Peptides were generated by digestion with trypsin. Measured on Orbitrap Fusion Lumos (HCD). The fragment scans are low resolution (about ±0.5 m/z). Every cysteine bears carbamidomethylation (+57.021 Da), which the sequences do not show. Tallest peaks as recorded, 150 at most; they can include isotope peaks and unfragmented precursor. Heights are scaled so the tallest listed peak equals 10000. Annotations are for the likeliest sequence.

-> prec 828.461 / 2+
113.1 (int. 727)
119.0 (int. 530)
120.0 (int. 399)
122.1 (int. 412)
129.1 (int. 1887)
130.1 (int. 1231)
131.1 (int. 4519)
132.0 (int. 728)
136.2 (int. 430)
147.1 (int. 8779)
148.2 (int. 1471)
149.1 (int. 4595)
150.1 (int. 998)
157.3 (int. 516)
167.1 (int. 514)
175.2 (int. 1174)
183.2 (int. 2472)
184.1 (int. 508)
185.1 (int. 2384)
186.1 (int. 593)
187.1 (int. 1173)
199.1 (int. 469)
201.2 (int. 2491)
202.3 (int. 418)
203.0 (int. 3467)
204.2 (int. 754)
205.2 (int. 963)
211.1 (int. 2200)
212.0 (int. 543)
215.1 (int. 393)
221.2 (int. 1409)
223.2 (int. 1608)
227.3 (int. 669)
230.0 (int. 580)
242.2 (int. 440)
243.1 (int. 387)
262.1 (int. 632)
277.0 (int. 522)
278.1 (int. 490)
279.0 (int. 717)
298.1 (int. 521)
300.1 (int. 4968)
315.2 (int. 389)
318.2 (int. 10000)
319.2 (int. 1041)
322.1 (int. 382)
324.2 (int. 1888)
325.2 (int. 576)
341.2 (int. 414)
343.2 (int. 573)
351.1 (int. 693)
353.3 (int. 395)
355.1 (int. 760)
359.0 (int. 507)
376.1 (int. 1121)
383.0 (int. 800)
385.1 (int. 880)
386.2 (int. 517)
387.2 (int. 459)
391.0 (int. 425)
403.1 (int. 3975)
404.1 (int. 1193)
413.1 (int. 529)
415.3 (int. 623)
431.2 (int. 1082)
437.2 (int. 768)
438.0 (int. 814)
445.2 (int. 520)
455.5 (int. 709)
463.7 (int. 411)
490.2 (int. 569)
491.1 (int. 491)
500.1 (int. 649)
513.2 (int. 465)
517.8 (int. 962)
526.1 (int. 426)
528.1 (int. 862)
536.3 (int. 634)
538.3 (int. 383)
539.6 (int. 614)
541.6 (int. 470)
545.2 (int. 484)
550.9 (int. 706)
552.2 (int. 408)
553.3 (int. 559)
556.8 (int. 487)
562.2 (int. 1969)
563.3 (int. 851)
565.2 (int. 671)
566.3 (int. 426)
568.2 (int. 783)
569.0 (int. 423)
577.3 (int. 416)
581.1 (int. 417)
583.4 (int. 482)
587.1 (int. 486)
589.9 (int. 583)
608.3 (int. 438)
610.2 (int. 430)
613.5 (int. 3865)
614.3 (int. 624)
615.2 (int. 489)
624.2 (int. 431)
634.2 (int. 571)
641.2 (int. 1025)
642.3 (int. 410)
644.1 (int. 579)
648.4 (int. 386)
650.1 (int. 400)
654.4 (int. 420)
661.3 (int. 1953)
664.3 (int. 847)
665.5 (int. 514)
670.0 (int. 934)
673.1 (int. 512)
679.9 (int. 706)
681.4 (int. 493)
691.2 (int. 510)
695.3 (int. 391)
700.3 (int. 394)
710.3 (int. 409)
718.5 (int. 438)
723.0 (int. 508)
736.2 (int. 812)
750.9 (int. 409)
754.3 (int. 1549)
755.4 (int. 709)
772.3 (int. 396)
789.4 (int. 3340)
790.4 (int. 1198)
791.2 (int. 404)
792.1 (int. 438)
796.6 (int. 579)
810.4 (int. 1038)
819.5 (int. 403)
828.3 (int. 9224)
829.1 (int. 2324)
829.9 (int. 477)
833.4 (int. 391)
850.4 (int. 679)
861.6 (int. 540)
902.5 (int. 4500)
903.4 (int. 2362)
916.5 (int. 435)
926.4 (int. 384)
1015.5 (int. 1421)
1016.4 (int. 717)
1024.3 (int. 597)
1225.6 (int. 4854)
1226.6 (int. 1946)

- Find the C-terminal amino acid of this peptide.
  Arginine, R.

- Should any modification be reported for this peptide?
  No modifications to list.

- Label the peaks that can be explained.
  318.2 b3
300.1 b3-H2O
1225.6 y10
902.5 y7
403.1 a4
613.5 y10(2+)
203.0 b2
789.4 y6
185.1 b2-H2O
903.4 y7 iso1
562.2 y4
661.3 y5
1226.6 y10 iso1
754.3 b7
1015.5 y8
790.4 y6 iso1
175.2 y1
376.1 y3
431.2 b4
641.2 b6
670.0 y11(2+)
563.3 y4 iso1
1016.4 y8 iso1
755.4 b7 iso1
262.1 y2
413.1 b4-H2O
545.2 y4-NH3
642.3 b6 iso1

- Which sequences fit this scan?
  TTDIPIIIQVWNSR
Certainty: 0.99

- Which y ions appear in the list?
  y1, y2, y3, y4, y5, y6, y7, y8, y10 and y11.